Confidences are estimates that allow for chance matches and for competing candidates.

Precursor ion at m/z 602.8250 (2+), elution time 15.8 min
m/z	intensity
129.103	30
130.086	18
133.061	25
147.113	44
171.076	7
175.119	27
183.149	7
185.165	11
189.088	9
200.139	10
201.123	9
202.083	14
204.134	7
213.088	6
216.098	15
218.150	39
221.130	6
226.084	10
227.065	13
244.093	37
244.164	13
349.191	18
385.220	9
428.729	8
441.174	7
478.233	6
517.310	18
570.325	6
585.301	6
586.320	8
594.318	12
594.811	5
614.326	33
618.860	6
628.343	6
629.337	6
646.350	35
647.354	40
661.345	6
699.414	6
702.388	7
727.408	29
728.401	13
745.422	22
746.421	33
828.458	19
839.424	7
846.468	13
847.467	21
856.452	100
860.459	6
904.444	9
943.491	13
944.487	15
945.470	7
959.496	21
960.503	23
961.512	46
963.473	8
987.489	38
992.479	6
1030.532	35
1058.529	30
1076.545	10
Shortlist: {"RLQSEIEMAK": "99%"}
Formula: C50H89N15O17S; Monoisotopic mass: 1203.6282 Da; Share of listed intensity explained: 46%; Backbone bonds with an ion: 5 of 9; From protein: Periplakin (PPL, F1N2K8); Position in protein: 1693-1702; Protein's organism: Bos taurus
Interpreted peaks: y1-H2O = 129.103, y1-NH3 = 130.086, y1 = 147.113, y2-H2O = 200.139, y2-NH3 = 201.123, y2 = 218.150, y3 = 349.191, b7 2+ = 428.729, y4 = 478.233, b5 = 614.326, a6 = 699.414, b6 = 727.408, a7 = 828.458, b7-NH3 = 839.424, b7 = 856.452, a8 = 959.496, a8 iso1 = 960.503, b8 = 987.489, y9-H2O = 1030.532, b9 = 1058.529

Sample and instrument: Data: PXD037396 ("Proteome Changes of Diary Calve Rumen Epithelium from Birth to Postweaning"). The analysed material came from Bos taurus. Conditions of this sample: strain: Holstein; material: rumen epithelium. The peptides come from proteins digested with trypsin. The instrument in this experiment was Q Exactive HF; ions were fragmented by HCD.